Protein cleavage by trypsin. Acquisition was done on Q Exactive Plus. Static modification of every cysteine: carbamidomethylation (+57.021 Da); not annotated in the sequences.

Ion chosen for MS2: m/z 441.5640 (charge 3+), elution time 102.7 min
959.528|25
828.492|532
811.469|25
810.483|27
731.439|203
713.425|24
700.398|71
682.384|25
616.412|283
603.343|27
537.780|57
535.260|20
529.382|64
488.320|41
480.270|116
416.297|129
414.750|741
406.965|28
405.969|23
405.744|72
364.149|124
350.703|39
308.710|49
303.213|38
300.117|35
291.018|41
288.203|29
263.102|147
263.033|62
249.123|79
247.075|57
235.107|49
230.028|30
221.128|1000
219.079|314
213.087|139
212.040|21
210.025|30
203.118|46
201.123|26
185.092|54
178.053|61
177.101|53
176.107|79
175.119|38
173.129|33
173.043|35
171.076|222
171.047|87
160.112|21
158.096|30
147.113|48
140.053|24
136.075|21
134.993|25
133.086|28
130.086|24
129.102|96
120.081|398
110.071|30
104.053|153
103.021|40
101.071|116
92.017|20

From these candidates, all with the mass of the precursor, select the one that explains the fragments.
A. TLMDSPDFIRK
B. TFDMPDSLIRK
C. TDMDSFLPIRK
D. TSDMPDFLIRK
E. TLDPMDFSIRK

(B)
Matched b and y ions per candidate: 3 for A, 14 for B, 3 for C, 4 for D and 3 for E.

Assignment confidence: 0.99
Explained peaks: {"y1": 147.113, "y2": 303.213, "y3": 416.297, "y4": 529.382, "y5": 616.412, "y5++": 308.710, "y6": 731.439, "y7": 828.492, "y7++": 414.750, "y8": 959.528, "y8++": 480.270, "y9++": 537.780, "b2": 249.123, "b3": 364.149, "y1-H2O": 129.102, "y1-NH3": 130.086, "y6-H2O": 713.425, "y7-H2O": 810.483, "y7-NH3": 811.469, "y7-H2O++": 405.744, "a2": 221.128, "internal SL-CO": 173.129, "internal PD-CO": 185.092, "internal SL": 201.123, "internal PD": 213.087, "internal DM-CO": 219.079, "internal FD-CO": 235.107, "internal DM": 247.075, "internal FD": 263.102, "internal PDS": 300.117, "internal PDSLIR": 682.384, "Imm-M": 104.053, "Imm-F": 120.081}